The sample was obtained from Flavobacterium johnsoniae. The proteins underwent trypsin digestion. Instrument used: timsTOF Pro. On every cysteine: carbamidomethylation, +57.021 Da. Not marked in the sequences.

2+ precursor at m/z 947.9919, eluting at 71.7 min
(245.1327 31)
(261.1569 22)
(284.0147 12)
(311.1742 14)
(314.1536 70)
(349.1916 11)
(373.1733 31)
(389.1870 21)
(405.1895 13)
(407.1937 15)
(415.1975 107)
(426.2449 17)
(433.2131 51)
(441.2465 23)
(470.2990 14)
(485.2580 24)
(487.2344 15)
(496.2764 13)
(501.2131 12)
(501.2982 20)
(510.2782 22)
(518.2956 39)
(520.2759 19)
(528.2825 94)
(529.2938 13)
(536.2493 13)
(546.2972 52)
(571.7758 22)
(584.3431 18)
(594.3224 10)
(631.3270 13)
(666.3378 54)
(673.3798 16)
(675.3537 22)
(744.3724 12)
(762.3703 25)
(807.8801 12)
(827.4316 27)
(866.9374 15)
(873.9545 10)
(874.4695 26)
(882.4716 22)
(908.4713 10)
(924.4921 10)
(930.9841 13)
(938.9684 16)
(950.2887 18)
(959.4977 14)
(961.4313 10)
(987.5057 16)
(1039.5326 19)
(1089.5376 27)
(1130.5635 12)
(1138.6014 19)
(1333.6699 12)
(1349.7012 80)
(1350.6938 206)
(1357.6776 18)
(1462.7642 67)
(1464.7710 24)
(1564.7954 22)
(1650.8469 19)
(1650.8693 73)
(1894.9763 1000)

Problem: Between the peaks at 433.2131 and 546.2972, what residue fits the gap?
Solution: Gap 113.0841: leucine or isoleucine (L/I), residue mass 113.0841.

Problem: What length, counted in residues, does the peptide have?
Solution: The peptide is 16 residues long.

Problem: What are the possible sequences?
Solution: MISTLPNVMQLYDKNK (confident)

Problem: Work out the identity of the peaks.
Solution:
261.1569 y2
908.4713 y7
1039.5326 y8
520.2759 y8++
1138.6014 y9
1349.7012 y11
675.3537 y11++
1462.7642 y12
1650.8469 y14
882.4716 y15++
245.1327 b2
433.2131 b4
546.2972 b5
987.5057 b9
666.3378 y11-H2O++
873.9545 y15-NH3++
314.1536 b3-H2O
415.1975 b4-H2O
528.2825 b5-H2O
938.9684 precursor-H2O++
1894.9763 precursor
311.1742 int PNV
407.1937 int YDK

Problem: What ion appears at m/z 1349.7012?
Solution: The peak at m/z 1349.7012 is assigned to y11, which represents the last 11 residues (PNVMQLYDKNK), charge 1+.

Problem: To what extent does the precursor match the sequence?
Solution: Against the calculated m/z of 947.9919, the error is 0.0 ppm.

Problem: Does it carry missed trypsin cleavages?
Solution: Missed sites: 1, after K14.